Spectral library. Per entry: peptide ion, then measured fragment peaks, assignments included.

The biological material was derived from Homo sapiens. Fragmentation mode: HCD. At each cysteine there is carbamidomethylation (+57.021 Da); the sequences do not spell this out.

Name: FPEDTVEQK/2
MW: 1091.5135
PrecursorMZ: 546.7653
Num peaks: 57
120.082 999 immonium F
129.066 56
129.096 62
129.103 959 y1-H2O
130.087 347 y1-NH3
130.095 47
131.503 43
147.113 508 y1
155.083 64
155.119 114
155.818 56
157.084 57
169.133 74
171.077 54
175.119 265
180.102 939
183.114 81 TV-H2O internal
197.130 76
199.109 379 PE-CO internal
199.181 71
200.141 433
201.124 71 TV internal
212.105 67
217.135 518 a2
226.157 189
227.103 574 PE internal
239.151 89
245.129 312 b2
254.670 75
257.161 362 y2-H2O
258.145 626 y2-NH3
261.129 64
275.172 449 y2
298.142 86
301.189 652
330.617 86
338.343 68
342.131 554 PED internal
386.204 510 y3-H2O
390.210 137
425.166 158
432.222 338
436.638 92
441.299 354
473.233 320 y8 2+
503.281 131 y4
516.211 122
524.239 101
604.333 431 y5
671.302 127 b6-H2O
719.361 850 y6
776.404 103
816.424 755
833.418 373
848.401 810 y7
945.462 429 y8
1041.579 298
Conf.: confident, 99%

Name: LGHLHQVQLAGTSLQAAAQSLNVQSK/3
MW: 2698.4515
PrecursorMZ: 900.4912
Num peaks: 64
201.123 83 SL internal
219.112 116
228.134 155 QV internal
234.123 98
234.144 182 y2
251.149 412 HL internal
271.137 105 QAA internal
290.149 112
313.147 84
338.180 96
344.193 132 y3-H2O
362.203 410 y3
451.410 101
457.251 462 b8 2+
461.271 217 y4
513.792 384 b9 2+
528.222 101
532.229 135
543.281 107
549.312 323 b10 2+
558.305 135
575.314 514 y5
577.825 206 b11 2+
609.264 154
619.342 129 b12-H2O 2+
622.277 214
628.347 392 b12 2+
653.851 737
662.860 147 b13-H2O 2+
663.348 205 b13-NH3 2+
664.310 116
672.378 132
686.368 135 b6
688.396 215 y6
693.311 199
700.373 146
710.380 138
719.395 182 b14-H2O 2+
719.907 202
749.874 122
775.427 834 y7
785.437 406 b7
792.439 168 b15 2+
792.933 482
819.453 121
827.950 435 b16 2+
848.404 143
863.474 333 b17 2+
886.461 173 y8-NH3
903.485 507 y8
913.494 523 b8
972.396 303
974.525 978 y9
1026.581 391 b9
1028.540 140 y10-NH3
1045.558 999 y10
1063.465 170
1097.626 645 b10
1116.602 903 y11
1118.579 181
1244.655 417 y12
1324.717 171 b13-H2O
1437.790 177 b14-H2O
2110.554 165
Conf.: fairly confident, 95%